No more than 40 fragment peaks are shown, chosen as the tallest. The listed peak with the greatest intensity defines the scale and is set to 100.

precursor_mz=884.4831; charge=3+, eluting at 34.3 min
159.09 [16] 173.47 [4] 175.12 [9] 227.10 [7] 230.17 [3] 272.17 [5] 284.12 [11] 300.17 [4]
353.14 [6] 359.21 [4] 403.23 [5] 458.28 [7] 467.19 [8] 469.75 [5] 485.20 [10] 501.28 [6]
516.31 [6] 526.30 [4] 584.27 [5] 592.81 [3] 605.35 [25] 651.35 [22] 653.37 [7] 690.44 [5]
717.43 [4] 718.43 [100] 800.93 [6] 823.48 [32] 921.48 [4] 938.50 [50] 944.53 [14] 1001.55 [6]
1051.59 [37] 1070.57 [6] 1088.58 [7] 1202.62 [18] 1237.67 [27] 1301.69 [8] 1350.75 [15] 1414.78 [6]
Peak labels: 159.09 imm W; 175.12 y1; 227.10 int PE; 230.17 tag ion; 272.17 int LW-28; 284.12 int PEG; 300.17 int LW; 359.21 b1; 403.23 y3; 458.28 b2; 469.75 y8^2+; 485.20 int PEGSN; 516.31 y4; 526.30 y9^2+; 584.27 int PEGSNV; 605.35 b3; 653.37 y5; 690.44 a4; 718.43 b4; 823.48 y7; 921.48 y8-17; 938.50 y8; 944.53 b6; 1001.55 b7; 1051.59 y9; 1070.57 b8-18; 1088.58 b8; 1202.62 b9; 1237.67 y10; 1301.69 b10; 1350.75 y11; 1414.78 b11
Best hit: [TMT6plex]-EVFLPEGSNVLWLN[Deamidated]GLHLIDR
P(correct): 99%
Modified residues: a TMT 6/10/11-plex tag on the N-terminus and deamidation on N14 | Precursor mass error: -1.8 ppm | Measured neutral mass: 2650.427 Da

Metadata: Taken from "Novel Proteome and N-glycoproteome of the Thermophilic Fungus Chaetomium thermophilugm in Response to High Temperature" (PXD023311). Source species: Thermochaetoides thermophila. Experimental condition: strain: CGMCC 3.17990; material: mycelium; medium: CCM medium; time: 3 days growth; temperature: 30, 50 and 55 °C mixed in one TMT set; fraction: 4. The digestion used trypsin. Fragment spectra were generated by HCD and measured on Q Exactive Plus.